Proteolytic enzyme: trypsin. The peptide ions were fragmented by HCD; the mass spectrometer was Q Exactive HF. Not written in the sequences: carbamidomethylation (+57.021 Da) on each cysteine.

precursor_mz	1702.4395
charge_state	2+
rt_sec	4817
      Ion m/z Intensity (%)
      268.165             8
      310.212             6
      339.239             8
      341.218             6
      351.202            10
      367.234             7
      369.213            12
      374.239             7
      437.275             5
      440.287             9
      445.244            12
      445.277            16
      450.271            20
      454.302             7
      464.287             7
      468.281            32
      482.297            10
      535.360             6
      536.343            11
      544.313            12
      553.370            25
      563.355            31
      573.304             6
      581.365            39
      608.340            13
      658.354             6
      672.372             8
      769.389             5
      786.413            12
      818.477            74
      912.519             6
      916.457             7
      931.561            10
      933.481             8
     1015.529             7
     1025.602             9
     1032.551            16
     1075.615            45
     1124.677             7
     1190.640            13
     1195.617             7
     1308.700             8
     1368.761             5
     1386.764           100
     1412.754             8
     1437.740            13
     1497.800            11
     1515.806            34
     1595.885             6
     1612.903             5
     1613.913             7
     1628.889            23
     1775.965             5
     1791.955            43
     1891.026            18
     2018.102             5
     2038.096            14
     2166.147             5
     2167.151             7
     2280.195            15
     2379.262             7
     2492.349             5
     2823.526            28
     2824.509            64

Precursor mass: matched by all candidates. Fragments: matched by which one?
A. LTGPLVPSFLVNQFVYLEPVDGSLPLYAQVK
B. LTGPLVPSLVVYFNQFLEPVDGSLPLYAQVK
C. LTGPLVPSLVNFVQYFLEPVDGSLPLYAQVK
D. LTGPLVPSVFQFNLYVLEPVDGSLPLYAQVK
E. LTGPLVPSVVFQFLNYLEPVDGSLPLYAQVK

A, peptide LTGPLVPSFLVNQFVYLEPVDGSLPLYAQVK. b and y ions matched to peaks: 26 for A, 16 for B, 17 for C, 17 for D and 19 for E.

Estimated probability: 99%
Fragment matches: GPL internal = 268.165; PLV internal = 310.212; a4 = 341.218; b4-H2O = 351.202; GPLV internal = 367.234; b4 = 369.213; y3 = 374.239; PSFL internal = 445.244; y4 = 445.277; a5 = 454.302; b5-H2O = 464.287; b5 = 482.297; PSFLV internal = 544.313; a6 = 553.370; b6-H2O = 563.355; PLYAQ internal = 573.304; b6 = 581.365; y5 = 608.340; PSFLVN internal = 658.354; PLYAQV internal = 672.372; y7 = 818.477; b9 = 912.519; y8 = 931.561; b10 = 1025.602; y10 = 1075.615; b11 = 1124.677; y11 = 1190.640; y13-H2O = 1368.761; y13 = 1386.764; y14-H2O = 1497.800; y14 = 1515.806; b15-NH3 = 1595.885; b15 = 1612.903; b15 isotope = 1613.913; y15 = 1628.889; b16 = 1775.965; y16 = 1791.955; y17 = 1891.026; b18 = 2018.102; y18 = 2038.096; y19 = 2166.147; y19 isotope = 2167.151; y20 = 2280.195; y21 = 2379.262; y22 = 2492.349